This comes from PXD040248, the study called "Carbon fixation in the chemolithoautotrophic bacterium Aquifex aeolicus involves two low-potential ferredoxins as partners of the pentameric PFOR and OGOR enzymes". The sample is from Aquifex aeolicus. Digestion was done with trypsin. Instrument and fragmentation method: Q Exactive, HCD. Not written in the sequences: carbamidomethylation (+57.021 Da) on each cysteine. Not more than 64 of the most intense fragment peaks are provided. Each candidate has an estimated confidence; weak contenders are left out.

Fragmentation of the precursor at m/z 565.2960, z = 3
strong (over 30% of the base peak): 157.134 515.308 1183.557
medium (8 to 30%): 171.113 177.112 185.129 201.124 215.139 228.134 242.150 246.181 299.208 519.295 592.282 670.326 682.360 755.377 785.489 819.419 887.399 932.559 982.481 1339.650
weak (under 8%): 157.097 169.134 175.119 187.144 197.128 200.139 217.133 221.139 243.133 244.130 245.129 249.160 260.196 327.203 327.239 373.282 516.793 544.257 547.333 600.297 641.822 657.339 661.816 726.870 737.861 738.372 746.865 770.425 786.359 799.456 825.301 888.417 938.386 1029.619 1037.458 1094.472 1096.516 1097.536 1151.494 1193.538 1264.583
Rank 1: AIGIGVSNYHYCLVK 99%
Molecular formula: C77H120N20O21S
Calculated monoisotopic mass: 1692.8658 Da
Explained intensity: 58%
Bond coverage: 11 of 14
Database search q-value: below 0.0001
Organism: Aquifex aeolicus
Order taken from the database: A1-I2, C12-L13, V14-K15
Matched peaks:
- internal GV, 157.097
- a2, 157.134
- internal IG, 171.113
- b2, 185.129
- internal GIG, 228.134
- b3, 242.150
- internal GVS, 244.130
- y2, 246.181
- internal GIGV, 327.203
- y4, 519.295
- y9(2+), 592.282
- y10(2+), 641.822
- y11-17(2+), 661.816
- y11(2+), 670.326
- y5, 682.360
- y12(2+), 726.870
- y13-17(2+), 746.865
- y13(2+), 755.377
- y6, 819.419
- y7, 982.481
- y8, 1096.516
- y9, 1183.557
- y11, 1339.650